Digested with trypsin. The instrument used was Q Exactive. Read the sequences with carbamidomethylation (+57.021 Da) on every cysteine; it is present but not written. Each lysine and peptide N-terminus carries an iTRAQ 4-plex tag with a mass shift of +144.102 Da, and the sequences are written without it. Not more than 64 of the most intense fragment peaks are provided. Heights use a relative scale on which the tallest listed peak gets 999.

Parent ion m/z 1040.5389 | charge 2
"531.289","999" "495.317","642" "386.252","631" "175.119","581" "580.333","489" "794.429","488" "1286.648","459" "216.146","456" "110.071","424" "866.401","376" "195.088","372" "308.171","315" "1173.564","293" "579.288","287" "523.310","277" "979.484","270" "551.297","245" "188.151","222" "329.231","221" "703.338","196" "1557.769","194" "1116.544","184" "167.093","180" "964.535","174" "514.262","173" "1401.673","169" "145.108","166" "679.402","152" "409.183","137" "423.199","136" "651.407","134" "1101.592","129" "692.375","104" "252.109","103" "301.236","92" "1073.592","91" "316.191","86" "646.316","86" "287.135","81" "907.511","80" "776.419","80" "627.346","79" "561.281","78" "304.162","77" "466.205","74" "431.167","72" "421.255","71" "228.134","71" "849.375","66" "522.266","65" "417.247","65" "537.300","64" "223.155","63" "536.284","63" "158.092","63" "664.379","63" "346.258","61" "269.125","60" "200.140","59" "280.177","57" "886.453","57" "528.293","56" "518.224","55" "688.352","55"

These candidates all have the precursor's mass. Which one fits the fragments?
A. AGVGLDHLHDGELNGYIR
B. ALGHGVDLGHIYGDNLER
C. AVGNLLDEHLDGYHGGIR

Option B: ALGHGVDLGHIYGDNLER.

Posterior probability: 0.99
Annotation: 110.07 imm. H, 145.11 whole tag, 158.09 y1-NH3, 167.09 int(GH-CO), 175.12 y1, 188.15 a1, 195.09 int(GH), 200.14 int(NL-CO), 216.15 b1, 228.13 int(NL), 252.11 int(GHG), 287.14 y2-NH3, 301.24 a2, 304.16 y2, 308.17 int(LGH), 329.23 b2, 386.25 b3, 409.18 int(HGVD), 417.25 y3, 421.26 int(LGHI), 423.20 int(DLGH), 495.32 a4, 514.26 y4-NH3, 523.31 b4, 531.29 y4, 551.30 b10(2+), 580.33 b5, 646.32 y5, 651.41 a6, 679.40 b6, 703.34 y6, 776.42 b7-H2O, 794.43 b7, 849.38 y7-NH3, 866.40 y7, 907.51 b8, 964.54 b9, 979.48 y8, 1073.59 a10, 1101.59 b10, 1116.54 y9, 1173.56 y10, 1286.65 y11, 1401.67 y12, 1557.77 y14